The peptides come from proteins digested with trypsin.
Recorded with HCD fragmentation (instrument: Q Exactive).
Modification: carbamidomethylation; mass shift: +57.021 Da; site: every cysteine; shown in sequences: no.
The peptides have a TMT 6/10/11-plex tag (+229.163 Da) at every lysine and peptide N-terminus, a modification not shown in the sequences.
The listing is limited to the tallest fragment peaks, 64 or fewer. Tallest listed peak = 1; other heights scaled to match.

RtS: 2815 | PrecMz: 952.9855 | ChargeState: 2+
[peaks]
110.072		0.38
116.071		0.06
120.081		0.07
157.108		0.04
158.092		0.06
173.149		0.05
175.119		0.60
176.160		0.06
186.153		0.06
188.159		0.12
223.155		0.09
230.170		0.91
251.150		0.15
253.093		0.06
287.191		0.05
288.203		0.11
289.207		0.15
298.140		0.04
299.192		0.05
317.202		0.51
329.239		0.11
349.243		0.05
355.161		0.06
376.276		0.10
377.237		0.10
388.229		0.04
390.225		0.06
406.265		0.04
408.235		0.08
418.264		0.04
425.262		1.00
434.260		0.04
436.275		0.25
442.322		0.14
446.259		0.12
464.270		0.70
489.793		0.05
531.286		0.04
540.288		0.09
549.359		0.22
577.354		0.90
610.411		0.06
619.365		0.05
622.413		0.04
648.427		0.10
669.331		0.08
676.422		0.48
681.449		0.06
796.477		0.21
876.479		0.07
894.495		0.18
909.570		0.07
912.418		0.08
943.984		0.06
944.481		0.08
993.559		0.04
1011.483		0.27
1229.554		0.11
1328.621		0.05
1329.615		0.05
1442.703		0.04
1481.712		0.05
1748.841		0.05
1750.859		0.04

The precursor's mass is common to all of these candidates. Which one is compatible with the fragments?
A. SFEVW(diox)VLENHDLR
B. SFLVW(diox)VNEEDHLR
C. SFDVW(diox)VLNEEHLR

B, which is SFLVW(diox)VNEEDHLR. Matched b and y ions per candidate: 5 for A, 15 for B and 5 for C.

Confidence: high
Assigned peaks: 110.07: immonium H, 120.08: immonium F, 157.11: y1-H2O, 158.09: y1-NH3, 175.12: y1, 223.16: internal-HL-CO, 230.17: intact tag, 251.15: internal-HL, 253.09: internal-DH, 288.20: y2, 289.21: a1, 317.20: b1, 408.24: y3-NH3, 425.26: y3, 436.28: a2, 446.26: b2-H2O, 464.27: b2, 540.29: y4, 549.36: a3, 577.35: b3, 648.43: a4, 669.33: y5, 676.42: b4, 876.48: b5-H2O, 894.50: b5, 912.42: y7, 943.98: p-H2O(2+), 944.48: p-NH3(2+), 993.56: b6, 1011.48: y8, 1229.55: y9, 1328.62: y10, 1329.62: y10 13C